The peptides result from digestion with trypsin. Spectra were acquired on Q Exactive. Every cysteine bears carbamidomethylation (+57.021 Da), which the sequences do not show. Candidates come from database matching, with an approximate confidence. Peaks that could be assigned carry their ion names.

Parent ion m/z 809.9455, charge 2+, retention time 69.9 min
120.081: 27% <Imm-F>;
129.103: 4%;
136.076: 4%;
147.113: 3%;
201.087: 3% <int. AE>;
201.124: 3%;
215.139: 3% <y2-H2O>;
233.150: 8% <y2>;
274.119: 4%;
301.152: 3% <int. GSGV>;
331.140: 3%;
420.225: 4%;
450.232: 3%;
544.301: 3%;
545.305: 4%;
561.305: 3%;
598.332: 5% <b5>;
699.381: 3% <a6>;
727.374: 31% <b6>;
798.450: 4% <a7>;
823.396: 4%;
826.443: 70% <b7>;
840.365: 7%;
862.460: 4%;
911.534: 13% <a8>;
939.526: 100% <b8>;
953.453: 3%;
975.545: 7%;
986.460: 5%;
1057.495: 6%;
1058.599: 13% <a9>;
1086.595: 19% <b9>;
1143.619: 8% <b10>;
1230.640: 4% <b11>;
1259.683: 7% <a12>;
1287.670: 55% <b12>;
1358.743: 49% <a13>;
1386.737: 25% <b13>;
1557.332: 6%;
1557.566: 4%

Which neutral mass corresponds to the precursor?
Neutral mass: 1617.876 Da; formula: (m/z − 1.00728) × 2.

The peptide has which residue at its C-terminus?
Threonine, written T.

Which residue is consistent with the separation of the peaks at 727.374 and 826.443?
The gap comes to 99.069. The residue that fits is valine (V), residue mass 99.068.

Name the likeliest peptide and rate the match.
RQELAEVLFGSGVIT (very strong, 99%)

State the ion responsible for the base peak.
Assignment for m/z 939.526: b8, i.e. the first 8 residues (RQELAEVL), charge 1+.

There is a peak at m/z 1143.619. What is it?
For m/z 1143.619, the assignment is b10: the first 10 residues (RQELAEVLFG), charge 1+.